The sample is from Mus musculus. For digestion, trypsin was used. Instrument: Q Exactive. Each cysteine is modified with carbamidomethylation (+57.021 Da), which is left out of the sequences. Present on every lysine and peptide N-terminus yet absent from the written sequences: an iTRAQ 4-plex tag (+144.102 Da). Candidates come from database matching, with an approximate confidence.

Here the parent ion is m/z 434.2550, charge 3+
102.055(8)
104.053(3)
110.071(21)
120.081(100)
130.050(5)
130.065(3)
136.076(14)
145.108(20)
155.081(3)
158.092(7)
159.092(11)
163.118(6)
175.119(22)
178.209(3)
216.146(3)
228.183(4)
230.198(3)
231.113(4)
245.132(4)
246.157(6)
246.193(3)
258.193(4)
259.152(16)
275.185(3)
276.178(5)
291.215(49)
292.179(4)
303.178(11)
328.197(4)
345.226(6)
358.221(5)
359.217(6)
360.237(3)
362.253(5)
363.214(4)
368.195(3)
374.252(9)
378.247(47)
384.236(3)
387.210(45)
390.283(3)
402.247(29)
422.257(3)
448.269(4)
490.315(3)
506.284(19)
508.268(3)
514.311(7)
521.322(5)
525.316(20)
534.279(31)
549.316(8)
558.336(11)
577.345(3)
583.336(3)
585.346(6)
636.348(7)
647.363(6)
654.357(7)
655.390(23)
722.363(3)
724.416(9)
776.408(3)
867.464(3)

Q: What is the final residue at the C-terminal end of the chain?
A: R = arginine.

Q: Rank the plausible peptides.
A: GTVFPPGVNLR (firm)

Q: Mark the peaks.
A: 120.081 (imm(F)), 145.108 (whole tag), 158.092 (y1-NH3), 175.119 (y1), 275.185 (a2), 303.178 (b2), 328.197 (y6(2+)), 368.195 (internal-PGVN), 374.252 (a3), 384.236 (b3-H2O), 402.247 (b3), 521.322 (a4), 549.316 (b4), 558.336 (y5), 655.390 (y6)

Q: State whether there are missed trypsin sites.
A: No, none.